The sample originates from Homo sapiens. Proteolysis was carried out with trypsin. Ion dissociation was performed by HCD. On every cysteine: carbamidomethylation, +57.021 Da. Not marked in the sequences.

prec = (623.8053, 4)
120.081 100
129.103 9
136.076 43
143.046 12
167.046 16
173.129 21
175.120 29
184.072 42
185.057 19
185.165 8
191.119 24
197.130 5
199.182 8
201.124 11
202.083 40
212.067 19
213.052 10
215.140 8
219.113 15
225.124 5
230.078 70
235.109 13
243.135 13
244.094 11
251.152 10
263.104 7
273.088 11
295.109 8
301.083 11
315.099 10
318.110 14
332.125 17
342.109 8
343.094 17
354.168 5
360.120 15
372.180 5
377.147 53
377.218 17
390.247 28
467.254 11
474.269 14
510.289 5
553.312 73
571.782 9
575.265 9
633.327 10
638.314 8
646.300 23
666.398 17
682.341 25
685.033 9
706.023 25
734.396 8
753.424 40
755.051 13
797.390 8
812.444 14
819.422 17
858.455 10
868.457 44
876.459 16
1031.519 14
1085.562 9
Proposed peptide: NDFAFM(ox)LHLIDQYDSLYSKR
Est. probability: 0.99
Theoretical neutral mass: 2491.1842 Da | Error: +3.2 ppm | Cleavages seen: 12 of 19 | Protein match: Volume-regulated anion channel subunit LRRC8E (LRRC8E, Q6NSJ5) | Measured neutral mass: 2491.192 Da
Fragment annotation:
120.081 100 (imm. F)
129.103 9 (?)
136.076 43 (imm. Y)
143.046 12 (?)
167.046 16 (?)
173.129 21 (int(SL-28))
175.120 29 (y1)
184.072 42 (?)
185.057 19 (?)
185.165 8 (?)
191.119 24 (int(FA-28))
197.130 5 (?)
199.182 8 (?)
201.124 11 (int(SL))
202.083 40 (a2)
212.067 19 (b2-18)
213.052 10 (b2-17)
215.140 8 (?)
219.113 15 (int(FA))
225.124 5 (?)
230.078 70 (b2)
235.109 13 (int(DF-28))
243.135 13 (?)
244.094 11 (int(DQ))
251.152 10 (int(LH))
263.104 7 (int(DF))
273.088 11 (?)
295.109 8 (?)
301.083 11 (?)
315.099 10 (?)
318.110 14 (?)
332.125 17 (?)
342.109 8 (?)
343.094 17 (?)
354.168 5 (?)
360.120 15 (b3-17)
372.180 5 (?)
377.147 53 (b3)
377.218 17 (y6(2+))
390.247 28 (y3)
467.254 11 (?)
474.269 14 (?)
510.289 5 (?)
553.312 73 (y4)
571.782 9 (y9-17(2+))
575.265 9 (?)
633.327 10 (y15(3+))
638.314 8 (?)
646.300 23 (?)
666.398 17 (y5)
682.341 25 (y16(3+))
685.033 9 (?)
706.023 25 (y17(3+))
734.396 8 (?)
753.424 40 (y6)
755.051 13 (y18(3+))
797.390 8 (?)
812.444 14 (?)
819.422 17 (y13(2+))
858.455 10 (?)
868.457 44 (y7)
876.459 16 (?)
1031.519 14 (y8)
1085.562 9 (?)